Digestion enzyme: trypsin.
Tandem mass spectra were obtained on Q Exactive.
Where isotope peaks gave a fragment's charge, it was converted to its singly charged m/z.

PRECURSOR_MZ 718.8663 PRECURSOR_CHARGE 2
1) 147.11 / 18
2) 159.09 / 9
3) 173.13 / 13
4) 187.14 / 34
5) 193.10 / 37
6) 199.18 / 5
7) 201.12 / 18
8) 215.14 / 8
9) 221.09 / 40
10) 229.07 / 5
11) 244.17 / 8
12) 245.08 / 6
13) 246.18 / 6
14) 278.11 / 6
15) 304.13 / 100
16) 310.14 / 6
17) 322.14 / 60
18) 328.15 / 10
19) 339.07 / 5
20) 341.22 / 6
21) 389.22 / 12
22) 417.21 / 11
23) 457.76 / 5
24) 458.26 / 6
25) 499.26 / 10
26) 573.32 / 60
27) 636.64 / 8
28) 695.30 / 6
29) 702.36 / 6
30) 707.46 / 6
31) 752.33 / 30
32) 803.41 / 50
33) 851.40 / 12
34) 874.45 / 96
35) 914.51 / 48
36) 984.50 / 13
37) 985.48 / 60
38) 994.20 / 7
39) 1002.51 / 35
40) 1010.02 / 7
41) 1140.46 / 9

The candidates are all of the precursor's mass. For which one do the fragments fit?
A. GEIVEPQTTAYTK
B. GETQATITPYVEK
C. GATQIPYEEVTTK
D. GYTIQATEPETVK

Option: D; peptide: GYTIQATEPETVK. b and y ions matched: 1 for A, 1 for B, 1 for C and 8 for D.

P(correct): 99%
Fragment assignments:
mz,ion
147.11,y1
173.13,internal TV-CO
187.14,internal TI-CO
193.10,a2
201.12,internal TV
215.14,internal TI
221.09,b2
246.18,y2
304.13,b3-H2O
310.14,internal TEP-H2O
322.14,b3
328.15,internal TEP
417.21,b4-H2O
458.26,y4-H2O
573.32,y5
803.41,y7
874.45,y8
984.50,y9-H2O
985.48,y9-NH3
1002.51,y9